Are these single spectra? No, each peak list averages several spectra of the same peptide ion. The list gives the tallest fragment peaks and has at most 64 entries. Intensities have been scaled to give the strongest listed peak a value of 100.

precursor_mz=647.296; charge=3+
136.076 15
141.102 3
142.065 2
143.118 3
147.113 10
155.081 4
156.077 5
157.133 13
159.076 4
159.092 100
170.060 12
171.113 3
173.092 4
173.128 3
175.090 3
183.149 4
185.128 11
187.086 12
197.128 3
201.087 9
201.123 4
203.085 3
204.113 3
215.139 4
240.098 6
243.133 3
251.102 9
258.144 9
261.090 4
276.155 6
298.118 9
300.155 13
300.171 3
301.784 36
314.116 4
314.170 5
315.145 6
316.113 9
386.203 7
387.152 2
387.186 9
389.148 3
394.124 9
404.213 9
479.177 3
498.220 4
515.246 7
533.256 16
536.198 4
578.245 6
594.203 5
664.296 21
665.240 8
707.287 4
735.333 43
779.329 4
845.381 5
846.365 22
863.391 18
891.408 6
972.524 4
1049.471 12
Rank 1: IADYDAELWQAMEQEK [99%]
Modifications: none; Molecular formula: C85H126N20O30S; Explained intensity: 72%; Cleavages seen: 11 of 15; Protein: Serine hydroxymethyltransferase (glyA, P0A825)
Peak annotations: Y immonium (136.076) | y1 (147.113) | a2 (157.133) | W immonium (159.092) | AE-CO internal (173.092) | AM-CO internal (175.090) | b2 (185.128) | AE internal (201.087) | AM internal (203.085) | EL-CO internal (215.139) | EL internal (243.133) | y2-H2O (258.144) | ME internal (261.090) | y2 (276.155) | b3 (300.155) | LW internal (300.171) | AEL internal (314.170) | WQ internal (315.145) | DAE internal (316.113) | y3-H2O (386.203) | EQE internal (387.152) | y3-NH3 (387.186) | MEQ internal (389.148) | DYD internal (394.124) | y3 (404.213) | YDAE internal (479.177) | y4-H2O (515.246) | y4 (533.256) | b5 (578.245) | y5 (664.296) | y6 (735.333) | y7-H2O (845.381) | y7-NH3 (846.365) | y7 (863.391) | b8 (891.408) | y8 (1049.471)

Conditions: The sample originates from Escherichia coli. Fragmented using HCD.